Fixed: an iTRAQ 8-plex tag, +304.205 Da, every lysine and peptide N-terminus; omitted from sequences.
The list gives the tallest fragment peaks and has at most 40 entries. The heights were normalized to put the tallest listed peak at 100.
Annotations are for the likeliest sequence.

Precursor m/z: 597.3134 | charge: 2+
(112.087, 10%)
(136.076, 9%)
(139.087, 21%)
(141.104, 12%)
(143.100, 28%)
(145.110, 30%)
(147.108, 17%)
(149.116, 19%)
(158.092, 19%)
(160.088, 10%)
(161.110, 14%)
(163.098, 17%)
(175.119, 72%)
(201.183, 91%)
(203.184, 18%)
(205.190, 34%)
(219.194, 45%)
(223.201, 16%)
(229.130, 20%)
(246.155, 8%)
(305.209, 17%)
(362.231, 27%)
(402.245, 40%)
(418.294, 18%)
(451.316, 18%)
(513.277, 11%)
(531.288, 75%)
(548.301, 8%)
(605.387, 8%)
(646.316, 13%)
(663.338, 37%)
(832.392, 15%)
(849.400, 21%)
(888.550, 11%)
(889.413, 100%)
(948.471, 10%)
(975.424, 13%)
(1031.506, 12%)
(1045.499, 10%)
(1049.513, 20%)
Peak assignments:
175.119 → y1 +R
246.155 → y2 +A
402.245 → y4 +GV
531.288 → y5 +E
646.316 → y6 +D
832.392 → y7 +W
362.231 → b1 +G
663.338 → b3 +WD
849.400 → b5 +EG
948.471 → b6 +V
158.092 → y1-NH3
229.130 → y2-NH3
513.277 → y5-H2O
112.087 → Imm-R-NH3
305.209 → cleaved tag
ID: GWDEGVAR
Confidence: very strong, 99%
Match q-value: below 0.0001 | Precursor neutral mass: 1192.612 Da | Stretches of unproven order: none

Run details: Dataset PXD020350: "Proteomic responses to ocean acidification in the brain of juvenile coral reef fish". Derived from Acanthochromis polyacanthus. Sample conditions: material: whole brain; time: juvenile, 5 weeks old; extract: protein, tryptic peptides, SCX fractionated; mixed channels: control and elevated CO2 (short-term, long-term, inter-generational) for sensitive and tolerant parental phenotypes. Cleaved with trypsin. Measurements were performed with Q Exactive HF as the instrument.